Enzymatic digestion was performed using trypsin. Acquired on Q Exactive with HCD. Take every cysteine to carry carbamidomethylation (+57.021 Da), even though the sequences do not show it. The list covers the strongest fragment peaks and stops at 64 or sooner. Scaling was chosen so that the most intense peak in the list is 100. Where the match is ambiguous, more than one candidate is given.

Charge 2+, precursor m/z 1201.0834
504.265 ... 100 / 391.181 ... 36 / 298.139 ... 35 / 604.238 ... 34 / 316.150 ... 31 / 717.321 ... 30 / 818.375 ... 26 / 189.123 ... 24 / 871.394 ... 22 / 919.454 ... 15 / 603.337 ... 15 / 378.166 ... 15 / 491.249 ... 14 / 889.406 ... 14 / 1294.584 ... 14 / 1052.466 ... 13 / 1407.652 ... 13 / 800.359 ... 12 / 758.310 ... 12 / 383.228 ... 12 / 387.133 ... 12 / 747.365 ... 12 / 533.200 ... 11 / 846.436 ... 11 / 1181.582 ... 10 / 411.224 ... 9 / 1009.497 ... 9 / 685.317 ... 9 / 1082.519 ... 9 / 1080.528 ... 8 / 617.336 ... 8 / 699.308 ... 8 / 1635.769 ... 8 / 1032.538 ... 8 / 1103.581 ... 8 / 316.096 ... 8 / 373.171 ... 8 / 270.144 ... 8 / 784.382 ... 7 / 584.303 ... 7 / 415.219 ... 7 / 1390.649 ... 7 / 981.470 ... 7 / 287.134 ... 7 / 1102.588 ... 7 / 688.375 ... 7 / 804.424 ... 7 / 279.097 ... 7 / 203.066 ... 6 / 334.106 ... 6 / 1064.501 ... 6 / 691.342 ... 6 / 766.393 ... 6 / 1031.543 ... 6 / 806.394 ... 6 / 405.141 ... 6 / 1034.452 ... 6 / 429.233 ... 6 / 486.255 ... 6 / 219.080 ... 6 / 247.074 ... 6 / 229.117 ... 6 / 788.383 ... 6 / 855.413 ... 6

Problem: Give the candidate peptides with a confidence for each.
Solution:
#1 DMSAQALTAYNQLLDYVIN[Deamidated]SLG | 0.98

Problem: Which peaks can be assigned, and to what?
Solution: y2 189.123 | internal N[Deamidated]S 203.066 | a2 219.080 | internal LD 229.117 | b2 247.074 | internal DY 279.097 | internal SAQ 287.134 | internal IN[Deamidated]S-H2O 298.139 | b3-H2O 316.096 | internal IN[Deamidated]S 316.150 | b3 334.106 | y4-H2O 373.171 | internal DYV 378.166 | b4-H2O 387.133 | y4 391.181 | b4 405.141 | internal VIN[Deamidated]S 415.219 | internal IN[Deamidated]SL 429.233 | y5-H2O 486.255 | internal LDYV 491.249 | y5 504.265 | b5 533.200 | y6 603.337 | b6 604.238 | b7-H2O 699.308 | b7 717.321 | y7 766.393 | b8-H2O 800.359 | b8 818.375 | b9-H2O 871.394 | b9 889.406 | b10-H2O 1034.452 | b10 1052.466 | b13 1407.652 | b15 1635.769

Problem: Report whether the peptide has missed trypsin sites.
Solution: Zero.

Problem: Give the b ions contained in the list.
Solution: b2, b3, b4, b5, b6, b7, b8, b9, b10, b13 and b15.

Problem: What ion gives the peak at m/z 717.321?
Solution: Ion b7 is the peak at m/z 717.321: the first 7 residues (DMSAQAL), charge 1+.

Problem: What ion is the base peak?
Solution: The annotation at m/z 504.265 is y5, which stands for the last 5 residues (INSLG), charge 1+.